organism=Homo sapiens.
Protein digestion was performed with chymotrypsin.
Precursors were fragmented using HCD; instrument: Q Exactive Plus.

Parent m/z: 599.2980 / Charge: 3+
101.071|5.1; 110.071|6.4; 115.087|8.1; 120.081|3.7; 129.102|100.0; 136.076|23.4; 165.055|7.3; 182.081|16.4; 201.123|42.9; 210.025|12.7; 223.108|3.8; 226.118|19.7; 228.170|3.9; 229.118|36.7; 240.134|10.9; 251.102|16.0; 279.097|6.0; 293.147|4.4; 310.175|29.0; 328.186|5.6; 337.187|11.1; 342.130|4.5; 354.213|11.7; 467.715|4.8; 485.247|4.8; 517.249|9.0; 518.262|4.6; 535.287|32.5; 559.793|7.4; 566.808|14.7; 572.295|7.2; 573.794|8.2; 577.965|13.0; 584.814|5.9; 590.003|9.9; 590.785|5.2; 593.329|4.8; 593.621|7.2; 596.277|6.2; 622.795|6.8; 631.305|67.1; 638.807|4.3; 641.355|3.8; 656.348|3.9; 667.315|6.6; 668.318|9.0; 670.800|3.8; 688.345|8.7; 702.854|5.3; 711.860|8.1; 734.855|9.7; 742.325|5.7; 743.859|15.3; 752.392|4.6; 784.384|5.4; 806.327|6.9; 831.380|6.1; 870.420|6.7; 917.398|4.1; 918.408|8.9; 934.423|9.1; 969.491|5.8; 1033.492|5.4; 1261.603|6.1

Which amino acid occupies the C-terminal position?
The residue is tyrosine (Y).

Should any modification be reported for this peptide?
Yes, the peptide has carbamidomethylation on C5 and oxidation on M7.

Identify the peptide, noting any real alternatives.
DLVKC(+57.02)RM(+15.99)QVDPQKY
Probability: 0.99
Close rivals: -

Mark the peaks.
imm Q 101.071; imm Y 136.076; y1 182.081; a2 201.123; internal PQ 226.118; internal VK 228.170; b2 229.118; y2-NH3 293.147; y2 310.175; b3 328.186; internal PQK 354.213; y4-NH3 518.262; y4 535.287; b9++ 573.794; parent-CH4SO+++ 577.965; parent-NH3+++ 593.621; b10-NH3++ 622.795; b10++ 631.305; y11-CH4SO++ 702.854; y11++ 734.855; b12++ 743.859; y12-CH4SO++ 752.392; y12++ 784.384; b10 1261.603

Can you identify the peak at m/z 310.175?
m/z 310.175 is labelled y2, which refers to the last 2 residues (KY), charge 1+.

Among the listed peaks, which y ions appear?
y1, y2, y4, y11 and y12.

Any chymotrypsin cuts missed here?
Yes; the enzyme missed 1, after L2.

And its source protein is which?
Solute carrier family 25 member 3 (SLC25A3, Q00325), residues 87 to 100.